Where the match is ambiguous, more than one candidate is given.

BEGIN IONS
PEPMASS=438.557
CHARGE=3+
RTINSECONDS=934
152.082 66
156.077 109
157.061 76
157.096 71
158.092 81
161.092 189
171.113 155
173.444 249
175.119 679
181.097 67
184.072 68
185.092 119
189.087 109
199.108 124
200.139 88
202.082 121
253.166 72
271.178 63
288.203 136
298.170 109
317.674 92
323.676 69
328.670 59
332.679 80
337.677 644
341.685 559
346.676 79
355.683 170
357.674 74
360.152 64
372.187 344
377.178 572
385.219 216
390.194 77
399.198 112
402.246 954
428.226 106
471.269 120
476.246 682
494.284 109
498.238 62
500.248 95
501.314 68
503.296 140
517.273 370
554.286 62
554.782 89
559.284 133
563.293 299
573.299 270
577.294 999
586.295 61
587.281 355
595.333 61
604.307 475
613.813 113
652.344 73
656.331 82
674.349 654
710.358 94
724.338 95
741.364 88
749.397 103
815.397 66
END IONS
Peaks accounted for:
- y1-NH3, 158.092
- a2, 161.092
- y1, 175.119
- b2, 189.087
- y2-NH3, 271.178
- y2, 288.203
- b6-H2O 2+, 346.676
- b6 2+, 355.683
- y3-NH3, 385.219
- b7-H2O 2+, 390.194
- b7 2+, 399.198
- y3, 402.246
- y8-NH3 2+, 498.238
- y4-NH3, 500.248
- y4, 517.273
- y9-H2O 2+, 554.286
- y9-NH3 2+, 554.782
- y9 2+, 563.293
- b5, 573.299
- y5-H2O, 586.295
- y5-NH3, 587.281
- y5, 604.307
- y10 2+, 613.813
- b6, 710.358
- y6-NH3, 724.338
- y6, 741.364
Shortlist: {"STLRDHSN[Deamidated]NIR": "very high, 98%"}
Formula: C52H88N20O20; Theoretical neutral mass: 1312.6484 Da; Organism: Clostridioides difficile; Order not fixed by the main ion series: L3-D5

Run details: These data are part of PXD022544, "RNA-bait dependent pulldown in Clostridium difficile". Sample origin: Clostridioides difficile 630. The proteins were cleaved with trypsin. Run on Orbitrap Fusion, fragmented with HCD.